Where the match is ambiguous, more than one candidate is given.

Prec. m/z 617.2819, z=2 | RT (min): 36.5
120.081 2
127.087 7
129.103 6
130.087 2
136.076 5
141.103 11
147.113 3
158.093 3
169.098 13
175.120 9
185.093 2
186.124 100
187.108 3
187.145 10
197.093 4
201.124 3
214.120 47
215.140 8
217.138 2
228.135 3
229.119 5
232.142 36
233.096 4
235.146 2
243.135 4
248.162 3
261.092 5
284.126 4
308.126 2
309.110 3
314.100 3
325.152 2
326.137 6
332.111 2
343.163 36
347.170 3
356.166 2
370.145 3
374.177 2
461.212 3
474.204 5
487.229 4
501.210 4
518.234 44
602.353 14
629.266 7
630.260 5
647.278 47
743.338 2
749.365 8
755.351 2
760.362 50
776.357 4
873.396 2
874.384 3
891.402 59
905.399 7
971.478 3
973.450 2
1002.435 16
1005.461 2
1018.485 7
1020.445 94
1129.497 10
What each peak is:
y1	175.120
y2	232.142
y3	347.170
y4	461.212
y5	518.234
y6	647.278
y7	760.362
y8	891.402
y9	1020.445
b2	214.120
b3	343.163
b4	474.204
y1-NH3	158.093
y5-NH3	501.210
y6-H2O	629.266
y7-NH3	743.338
y8-H2O	873.396
y8-NH3	874.384
b2-NH3	197.093
b3-H2O	325.152
b3-NH3	326.137
a2	186.124
internal-VE-CO	201.124
internal-LE-CO	215.140
internal-VE	229.119
internal-EM-CO	233.096
internal-LE	243.135
internal-EM	261.092
internal-EML-H2O	356.166
internal-EML	374.177
Proposed sequence: NVEMLEGNDGR (very strong, 99%)
Mods: none
Molecular formula: C48H80N16O20S
Calculated mass: 1232.5456 Da
Precursor mass error: +3.0 ppm
Share of listed intensity explained: 78%
Backbone bonds with an ion: 9 of 10
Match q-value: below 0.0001
Organism: Zalophus californianus
Precursor neutral mass: 1232.549 Da

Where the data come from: Species: Zalophus californianus. Proteomics of cerebrospinal fluid from stranded California sea lions to find candidate biomarkers of domoic acid toxicosis. Animals were grouped as acute toxicosis (n=8), chronic toxicosis (n=19) or no toxicosis (n=13), with 40 post-mortem CSF samples analysed label-free. Conditions of this sample: material: cerebrospinal fluid; setting: stranded animals in rehabilitation, collected post-mortem. Digestion protease: trypsin. The mass spectrometer was Orbitrap Fusion Lumos.